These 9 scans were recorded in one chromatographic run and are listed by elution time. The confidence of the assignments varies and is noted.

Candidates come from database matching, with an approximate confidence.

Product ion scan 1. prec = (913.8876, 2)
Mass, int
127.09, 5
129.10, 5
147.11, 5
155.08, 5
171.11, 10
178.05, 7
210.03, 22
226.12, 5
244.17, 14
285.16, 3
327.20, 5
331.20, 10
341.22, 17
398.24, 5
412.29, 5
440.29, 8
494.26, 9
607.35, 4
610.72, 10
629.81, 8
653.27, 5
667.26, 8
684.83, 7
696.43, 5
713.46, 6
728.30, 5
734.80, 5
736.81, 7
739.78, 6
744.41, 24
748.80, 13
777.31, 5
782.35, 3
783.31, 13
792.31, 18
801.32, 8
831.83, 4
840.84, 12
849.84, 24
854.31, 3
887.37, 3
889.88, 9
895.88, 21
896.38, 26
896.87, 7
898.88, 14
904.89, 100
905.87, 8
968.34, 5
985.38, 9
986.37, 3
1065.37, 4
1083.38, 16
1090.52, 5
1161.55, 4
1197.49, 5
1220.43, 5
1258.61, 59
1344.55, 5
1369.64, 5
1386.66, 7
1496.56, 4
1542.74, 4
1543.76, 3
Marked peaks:
  147.11 y1+
  244.17 y2+
  331.20 y3+
  494.26 y4+
  607.35 y5+
  744.41 y6+
  1197.49 y10+
  1344.55 y11+
  736.81 y12++
  801.32 y13++
  155.08 b2+
  226.12 b3+
  854.31 b8+
  968.34 b9+
  1083.38 b10+
  1220.43 b11+
  610.72 b11++
  667.26 b12++
  1496.56 b13+
  748.80 b13++
  792.31 b14++
  840.84 b15++
  129.10 y1-H2O+
  728.30 y12-NH3++
  1065.37 b10-H2O+
  739.78 b13-H2O++
  783.31 b14-H2O++
  831.83 b15-H2O++
  127.09 a2+
  904.89 precursor-H2O++
Best candidate: GPAEQFGENDHIYSPK with a calcium ion in place of two protons (+37.947 Da) (unlocalised) (0.80) / PGAEQFGENDHIYSPK + a calcium ion in place of two protons (+37.947 Da) (site open) (0.10)
The peaks leave doubt about the order of one residue pair.

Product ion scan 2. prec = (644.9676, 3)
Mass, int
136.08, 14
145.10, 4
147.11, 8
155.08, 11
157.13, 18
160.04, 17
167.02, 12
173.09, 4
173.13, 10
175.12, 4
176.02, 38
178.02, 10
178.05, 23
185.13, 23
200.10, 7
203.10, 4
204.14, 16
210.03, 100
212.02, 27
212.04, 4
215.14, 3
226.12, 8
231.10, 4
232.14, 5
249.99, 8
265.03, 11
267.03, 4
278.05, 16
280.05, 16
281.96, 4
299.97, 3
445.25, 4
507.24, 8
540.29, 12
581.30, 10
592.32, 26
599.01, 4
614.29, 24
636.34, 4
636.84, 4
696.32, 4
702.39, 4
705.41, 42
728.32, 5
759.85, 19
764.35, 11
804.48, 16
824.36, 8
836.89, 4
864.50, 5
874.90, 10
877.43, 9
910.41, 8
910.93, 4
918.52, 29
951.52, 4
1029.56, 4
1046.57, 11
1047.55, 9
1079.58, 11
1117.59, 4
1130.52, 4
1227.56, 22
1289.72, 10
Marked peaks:
  147.11 y1+
  204.14 y2+
  1130.52 y10+
  1227.56 y11+
  614.29 y11++
  759.85 y14++
  824.36 y15++
  874.90 y16++
  910.41 y17++
  185.13 b2+
  157.13 a2+
  136.08 imm Y
Best candidate: IATEGAYPPYNNLTSDGK, carrying a sodium ion in place of a proton (+21.982 Da) at an undetermined site (0.40)

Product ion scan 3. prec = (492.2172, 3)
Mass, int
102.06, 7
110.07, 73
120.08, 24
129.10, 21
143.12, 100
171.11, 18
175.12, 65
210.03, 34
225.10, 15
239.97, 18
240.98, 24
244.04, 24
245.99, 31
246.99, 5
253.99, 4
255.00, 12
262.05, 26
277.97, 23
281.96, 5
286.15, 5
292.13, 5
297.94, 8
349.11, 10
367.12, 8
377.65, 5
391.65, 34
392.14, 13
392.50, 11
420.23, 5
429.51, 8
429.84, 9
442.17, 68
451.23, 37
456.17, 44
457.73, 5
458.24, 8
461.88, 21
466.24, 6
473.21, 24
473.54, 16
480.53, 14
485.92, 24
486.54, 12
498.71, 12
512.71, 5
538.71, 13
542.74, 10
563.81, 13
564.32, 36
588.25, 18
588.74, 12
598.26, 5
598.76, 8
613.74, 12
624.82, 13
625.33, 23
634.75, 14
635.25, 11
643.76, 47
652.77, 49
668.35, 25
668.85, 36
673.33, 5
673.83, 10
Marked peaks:
  175.12 y1+
  451.23 y3+
  564.32 y4+
  538.71 y8++
  588.25 y9++
  652.77 y10++
  473.21 y11+++
  171.11 b2+
  286.15 y2-H2O+
  643.76 y10-H2O++
  143.12 a2+
  486.54 precursor-NH3+++
  102.06 imm E
  120.08 imm F
Best candidate: GLEVC[+57.0215]ANEIFER plus a potassium ion in place of a proton (+37.956 Da), site not determined (0.90)

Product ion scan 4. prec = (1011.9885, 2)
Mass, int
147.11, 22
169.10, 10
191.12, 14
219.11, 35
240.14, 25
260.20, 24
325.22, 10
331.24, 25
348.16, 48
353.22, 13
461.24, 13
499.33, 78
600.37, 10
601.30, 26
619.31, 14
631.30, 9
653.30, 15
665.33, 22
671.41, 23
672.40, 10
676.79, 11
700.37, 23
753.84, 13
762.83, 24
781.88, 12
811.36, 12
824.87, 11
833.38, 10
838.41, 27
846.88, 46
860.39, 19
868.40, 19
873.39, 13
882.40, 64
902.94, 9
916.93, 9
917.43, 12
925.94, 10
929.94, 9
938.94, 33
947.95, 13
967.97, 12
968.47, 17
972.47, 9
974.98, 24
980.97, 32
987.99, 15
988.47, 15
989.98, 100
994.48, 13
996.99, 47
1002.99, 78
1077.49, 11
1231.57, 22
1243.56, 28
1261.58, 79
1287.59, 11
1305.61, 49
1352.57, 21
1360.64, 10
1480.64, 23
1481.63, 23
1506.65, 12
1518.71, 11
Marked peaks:
  147.11 y1+
  260.20 y2+
  331.24 y3+
  499.33 y5+
  600.37 y6+
  671.41 y7+
  1305.61 y13+
  653.30 y13++
  781.88 y16++
  838.41 y17++
  902.94 y18++
  219.11 b2+
  348.16 b3+
  461.24 b4+
  619.31 b6+
  1352.57 b13+
  1287.59 y13-H2O+
  929.94 y19-NH3++
  601.30 b6-H2O+
  700.37 b7-H2O+
  1506.65 b15-H2O+
  191.12 a2+
  1002.99 precursor-H2O++
  240.14 internal PAA
  353.22 internal PAAL
Best candidate: FAELGTVPSPEADATPAALK with a calcium ion in place of two protons (+37.947 Da); the site is not settled (0.90)

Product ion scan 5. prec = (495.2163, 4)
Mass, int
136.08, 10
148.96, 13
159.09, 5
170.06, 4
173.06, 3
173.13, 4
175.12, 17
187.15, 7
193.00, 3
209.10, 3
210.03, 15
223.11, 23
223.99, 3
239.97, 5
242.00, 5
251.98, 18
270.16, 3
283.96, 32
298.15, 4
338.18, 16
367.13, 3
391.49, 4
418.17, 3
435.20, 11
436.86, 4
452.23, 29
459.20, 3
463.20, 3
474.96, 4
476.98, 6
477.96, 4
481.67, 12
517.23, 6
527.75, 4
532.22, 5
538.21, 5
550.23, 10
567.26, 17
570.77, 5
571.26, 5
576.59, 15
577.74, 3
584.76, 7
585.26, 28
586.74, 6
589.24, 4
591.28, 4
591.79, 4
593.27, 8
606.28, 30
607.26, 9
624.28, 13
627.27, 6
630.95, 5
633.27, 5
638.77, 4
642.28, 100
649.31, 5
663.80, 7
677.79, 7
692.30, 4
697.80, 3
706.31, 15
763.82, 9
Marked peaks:
  175.12 y1+
  338.18 y2+
  452.23 y3+
  567.26 y4+
  624.28 y5+
  481.67 y9++
  538.21 y10++
  586.74 y11++
  576.59 y16+++
  630.95 y17+++
  459.20 b4+
  642.28 b12++
  677.79 b13++
  706.31 b14++
  763.82 b15++
  435.20 y3-NH3+
  550.23 y4-NH3+
  607.26 y5-NH3+
  577.74 y11-H2O++
  633.27 b12-H2O++
  223.11 a2+
  173.06 internal GD
  209.10 internal AH
  136.08 imm Y
Best candidate: SYAHLFSPLGGDAGDNYR + a calcium ion in place of two protons (+37.947 Da) (site open) (0.90)

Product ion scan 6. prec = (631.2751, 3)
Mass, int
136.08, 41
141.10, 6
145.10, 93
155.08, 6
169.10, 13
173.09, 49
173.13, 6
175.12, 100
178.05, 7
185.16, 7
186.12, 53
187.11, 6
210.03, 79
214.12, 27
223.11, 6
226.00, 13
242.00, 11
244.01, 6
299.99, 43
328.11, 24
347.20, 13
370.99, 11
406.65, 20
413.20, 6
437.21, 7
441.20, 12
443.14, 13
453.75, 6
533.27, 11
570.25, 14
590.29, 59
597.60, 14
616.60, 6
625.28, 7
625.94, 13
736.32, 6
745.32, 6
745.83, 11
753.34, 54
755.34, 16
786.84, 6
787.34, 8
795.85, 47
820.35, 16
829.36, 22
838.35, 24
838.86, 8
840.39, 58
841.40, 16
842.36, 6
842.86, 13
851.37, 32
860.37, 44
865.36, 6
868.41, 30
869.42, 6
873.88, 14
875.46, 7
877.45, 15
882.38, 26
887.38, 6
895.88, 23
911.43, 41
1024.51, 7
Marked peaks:
  175.12 y1+
  437.21 y3+
  753.34 y6+
  882.38 y7+
  745.32 y12++
  795.85 y13++
  860.37 y14++
  895.88 y15++
  597.60 y15+++
  173.09 b2+
  736.32 y6-NH3+
  865.36 y7-NH3+
  786.84 y13-H2O++
  787.34 y13-NH3++
  851.37 y14-H2O++
  887.38 y15-NH3++
  155.08 b2-H2O+
  145.10 a2+
  625.28 precursor-H2O+++
Best candidate: TAETELEVVEGMQFDR with a potassium ion in place of a proton (+37.956 Da) (unlocalised) (0.90)

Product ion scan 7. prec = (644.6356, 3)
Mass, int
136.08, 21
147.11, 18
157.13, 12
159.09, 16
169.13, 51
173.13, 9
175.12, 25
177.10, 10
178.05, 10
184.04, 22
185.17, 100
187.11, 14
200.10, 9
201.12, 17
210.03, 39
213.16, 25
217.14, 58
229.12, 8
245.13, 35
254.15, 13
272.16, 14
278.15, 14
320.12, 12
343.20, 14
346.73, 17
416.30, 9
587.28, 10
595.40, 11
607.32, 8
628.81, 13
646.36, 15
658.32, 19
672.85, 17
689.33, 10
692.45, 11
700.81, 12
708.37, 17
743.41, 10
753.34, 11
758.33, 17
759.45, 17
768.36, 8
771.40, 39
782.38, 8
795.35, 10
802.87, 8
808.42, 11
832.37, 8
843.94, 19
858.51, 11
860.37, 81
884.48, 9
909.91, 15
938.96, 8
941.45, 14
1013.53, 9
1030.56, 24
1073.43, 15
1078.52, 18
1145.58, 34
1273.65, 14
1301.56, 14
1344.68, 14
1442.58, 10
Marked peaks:
  147.11 y1+
  278.15 y2+
  795.35 y6+
  1301.56 y11+
  700.81 y12++
  758.33 y13++
  860.37 y15++
  909.91 y16++
  213.16 b2+
  768.36 b7+
  185.17 a2+
  320.12 internal GFD
Best candidate: LVGFDVDIANALC[+57.0215]DEMK with a sodium ion in place of a proton (+21.982 Da); the site is not settled (0.90)

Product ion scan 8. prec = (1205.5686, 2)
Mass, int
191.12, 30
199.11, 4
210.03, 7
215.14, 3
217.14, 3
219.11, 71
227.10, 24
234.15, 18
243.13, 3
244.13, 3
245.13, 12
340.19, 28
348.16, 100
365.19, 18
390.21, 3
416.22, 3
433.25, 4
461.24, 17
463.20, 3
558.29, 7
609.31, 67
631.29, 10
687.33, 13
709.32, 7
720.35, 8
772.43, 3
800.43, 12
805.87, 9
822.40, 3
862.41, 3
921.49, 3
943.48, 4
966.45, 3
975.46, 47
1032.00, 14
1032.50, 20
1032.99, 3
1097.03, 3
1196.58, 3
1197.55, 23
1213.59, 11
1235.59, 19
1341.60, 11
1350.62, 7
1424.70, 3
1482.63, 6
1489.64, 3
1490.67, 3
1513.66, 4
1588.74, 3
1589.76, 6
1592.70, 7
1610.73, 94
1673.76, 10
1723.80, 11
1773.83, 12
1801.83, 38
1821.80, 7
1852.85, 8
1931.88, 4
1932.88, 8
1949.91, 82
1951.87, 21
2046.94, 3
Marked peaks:
  234.15 y2+
  365.19 y3+
  609.31 y5+
  921.49 y8+
  1213.59 y10+
  1350.62 y11+
  1513.66 y12+
  1610.73 y13+
  805.87 y13++
  1723.80 y14+
  862.41 y14++
  1852.85 y15+
  1949.91 y16+
  975.46 y16++
  1032.00 y17++
  219.11 b2+
  348.16 b3+
  461.24 b4+
  558.29 b5+
  687.33 b6+
  800.43 b7+
  1197.55 b10+
  1489.64 b12+
  1673.76 b14+
  1801.83 b15+
  720.35 y6-NH3+
  1592.70 y13-H2O+
  1931.88 y16-H2O+
  1932.88 y16-NH3+
  966.45 y16-H2O++
  191.12 a2+
  433.25 a4+
  772.43 a7+
  1773.83 a15+
  1196.58 precursor-H2O++
  199.11 internal PE-CO
  215.14 internal EL-CO
  217.14 internal PF-CO
  227.10 internal PE
  243.13 internal EL
  245.13 internal PF
  340.19 internal ELP
  390.21 internal FEL
  463.20 internal PFMS
  1032.50 y17++ 13C
Best candidate: AFELPELPYDYEALQPFMSK with a sodium ion in place of a proton (+21.982 Da); the site is not settled (0.90)

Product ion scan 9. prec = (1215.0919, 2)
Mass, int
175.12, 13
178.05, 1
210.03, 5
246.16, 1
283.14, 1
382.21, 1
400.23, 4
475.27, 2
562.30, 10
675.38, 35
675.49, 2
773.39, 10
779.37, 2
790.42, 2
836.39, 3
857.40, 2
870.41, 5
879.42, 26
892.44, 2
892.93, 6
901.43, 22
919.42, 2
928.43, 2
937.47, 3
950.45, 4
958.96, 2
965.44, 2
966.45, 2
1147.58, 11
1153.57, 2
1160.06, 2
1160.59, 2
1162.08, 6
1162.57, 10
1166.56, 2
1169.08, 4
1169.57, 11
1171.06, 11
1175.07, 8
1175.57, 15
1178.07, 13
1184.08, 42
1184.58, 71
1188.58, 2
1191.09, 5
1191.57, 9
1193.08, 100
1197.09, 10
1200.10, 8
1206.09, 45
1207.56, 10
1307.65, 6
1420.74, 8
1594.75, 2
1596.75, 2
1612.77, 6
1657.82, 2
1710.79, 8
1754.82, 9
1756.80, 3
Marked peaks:
  175.12 y1+
  246.16 y2+
  475.27 y5+
  562.30 y6+
  675.38 y7+
  790.42 y8+
  937.47 y9+
  1307.65 y12+
  1420.74 y13+
  958.96 y17++
  779.37 b8+
  1754.82 b16+
  400.23 y4-H2O+
  773.39 y8-NH3+
  950.45 y17-NH3++
  1178.07 y22-NH3++
  283.14 b4-H2O+
  382.21 b5-H2O+
  1206.09 precursor-H2O++
Best candidate: GGVSVIDLTELC[+57.0215]PIFDISGTAAR, carrying a potassium ion in place of a proton (+37.956 Da) at an undetermined site (0.90)

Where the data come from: Protease: trypsin. Spectra were acquired on Q Exactive.